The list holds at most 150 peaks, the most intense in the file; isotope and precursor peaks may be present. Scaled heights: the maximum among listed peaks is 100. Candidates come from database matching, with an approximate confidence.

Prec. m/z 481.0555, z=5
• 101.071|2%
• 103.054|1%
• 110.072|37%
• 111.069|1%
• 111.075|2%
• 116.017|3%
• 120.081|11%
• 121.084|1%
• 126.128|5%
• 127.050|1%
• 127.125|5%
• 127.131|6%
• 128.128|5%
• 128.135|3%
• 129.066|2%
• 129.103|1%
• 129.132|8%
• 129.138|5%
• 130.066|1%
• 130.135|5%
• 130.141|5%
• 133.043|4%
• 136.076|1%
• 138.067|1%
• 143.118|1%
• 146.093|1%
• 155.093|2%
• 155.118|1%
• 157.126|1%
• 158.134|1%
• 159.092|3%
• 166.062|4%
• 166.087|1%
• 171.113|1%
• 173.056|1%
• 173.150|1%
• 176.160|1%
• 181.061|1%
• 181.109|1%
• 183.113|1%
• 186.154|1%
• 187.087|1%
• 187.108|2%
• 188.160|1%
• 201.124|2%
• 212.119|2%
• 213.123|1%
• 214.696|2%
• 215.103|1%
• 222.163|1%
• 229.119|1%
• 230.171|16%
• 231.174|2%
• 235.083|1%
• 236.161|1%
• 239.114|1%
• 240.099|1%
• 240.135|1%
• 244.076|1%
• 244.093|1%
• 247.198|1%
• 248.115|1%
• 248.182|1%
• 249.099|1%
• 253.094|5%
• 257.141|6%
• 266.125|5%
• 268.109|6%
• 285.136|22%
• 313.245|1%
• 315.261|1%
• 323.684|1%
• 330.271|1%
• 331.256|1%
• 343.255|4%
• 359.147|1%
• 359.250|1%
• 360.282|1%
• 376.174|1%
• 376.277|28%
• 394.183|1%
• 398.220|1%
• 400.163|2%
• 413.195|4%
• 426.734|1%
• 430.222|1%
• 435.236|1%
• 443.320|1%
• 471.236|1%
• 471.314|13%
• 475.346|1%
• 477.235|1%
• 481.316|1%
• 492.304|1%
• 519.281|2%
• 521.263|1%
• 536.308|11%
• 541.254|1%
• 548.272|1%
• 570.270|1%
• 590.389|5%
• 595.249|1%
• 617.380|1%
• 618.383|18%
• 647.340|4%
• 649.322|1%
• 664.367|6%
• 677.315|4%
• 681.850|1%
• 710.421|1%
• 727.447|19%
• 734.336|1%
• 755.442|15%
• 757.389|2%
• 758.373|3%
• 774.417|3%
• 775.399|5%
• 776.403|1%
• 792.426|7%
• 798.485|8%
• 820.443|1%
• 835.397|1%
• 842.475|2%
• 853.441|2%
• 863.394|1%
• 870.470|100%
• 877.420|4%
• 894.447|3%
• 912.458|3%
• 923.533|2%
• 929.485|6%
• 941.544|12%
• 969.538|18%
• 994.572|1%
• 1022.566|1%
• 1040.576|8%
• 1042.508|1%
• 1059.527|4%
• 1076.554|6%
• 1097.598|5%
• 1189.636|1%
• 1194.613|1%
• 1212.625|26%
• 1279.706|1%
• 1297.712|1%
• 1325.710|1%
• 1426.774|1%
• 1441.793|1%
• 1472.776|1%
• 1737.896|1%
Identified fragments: {"101.071": "immonium Q", "110.072": "immonium H", "111.075": "immonium H 13C", "120.081": "immonium F", "121.084": "immonium F 13C", "126.128": "reporter ion", "127.125": "reporter ion", "127.131": "reporter ion", "128.128": "reporter ion", "128.135": "reporter ion", "129.066": "AG internal", "129.132": "reporter ion", "129.138": "reporter ion", "130.135": "reporter ion", "130.141": "reporter ion", "133.043": "immonium C(cam)", "143.118": "VA-CO internal", "171.113": "VA internal", "173.056": "GD internal", "187.108": "DV-CO internal", "201.124": "DI-CO internal", "215.103": "DV internal", "229.119": "DI internal", "230.171": "tag ion", "231.174": "tag ion 13C", "244.093": "AGD internal", "253.094": "HD internal", "257.141": "FH-CO internal", "266.125": "HQ internal", "285.136": "FH internal", "315.261": "a1", "343.255": "b1", "359.250": "y1-NH3", "376.277": "y1", "394.183": "HQQ internal", "398.220": "IFH internal", "400.163": "FHD internal", "413.195": "QFH internal", "426.734": "b5-H2O 2+", "443.320": "a2", "471.314": "b2", "519.281": "y2-NH3", "536.308": "y2", "541.254": "FHQQ internal", "590.389": "a3", "618.383": "b3", "647.340": "y3-NH3", "664.367": "y3", "727.447": "a4", "755.442": "b4", "757.389": "y11-H2O 2+", "774.417": "y4-H2O", "775.399": "y4-NH3", "776.403": "y4-NH3 13C", "792.426": "y4", "842.475": "a5", "853.441": "b5-NH3", "870.470": "b5", "912.458": "y5-NH3", "929.485": "y5", "941.544": "a6", "969.538": "b6", "1022.566": "b7-H2O", "1040.576": "b7", "1059.527": "y6-NH3", "1076.554": "y6", "1097.598": "b8", "1189.636": "y7", "1194.613": "b9-H2O", "1212.625": "b9", "1297.712": "a10", "1325.710": "b10", "1472.776": "b11", "1737.896": "b13"}
Potential peptides:
1. (tmt)-LQFHDVAGDIFHQQC(cam)K(tmt), confident, 99%
PTMs: a TMT 6/10/11-plex tag on the N-terminus, carbamidomethylation on C15 and a TMT 6/10/11-plex tag on K16; Monoisotopic mass: 2400.2414 Da; Explained intensity: 86%; Cleavages seen: 15 of 15; Protein: Glucose-6-phosphate 1-dehydrogenase (G6PD, P11413); Protein positions: 371-386; Neutral mass: 2400.241 Da

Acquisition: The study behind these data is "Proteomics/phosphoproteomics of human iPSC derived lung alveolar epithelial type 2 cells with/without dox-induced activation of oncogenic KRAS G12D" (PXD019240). Source species: Homo sapiens. The sample: strain: iPSC line with NKX2-1 GFP and SFTPC tdTomato reporters; material: iPSC-derived alveolar epithelial type 2 cells; genotype: doxycycline-inducible KRAS G12D in AAVS1; extract: whole proteome; tmt mix: doxycycline vs vehicle. Digestion of the proteins employed trypsin. The instrument was Q Exactive HF-X. Note that fragments of known charge are reported as if singly charged.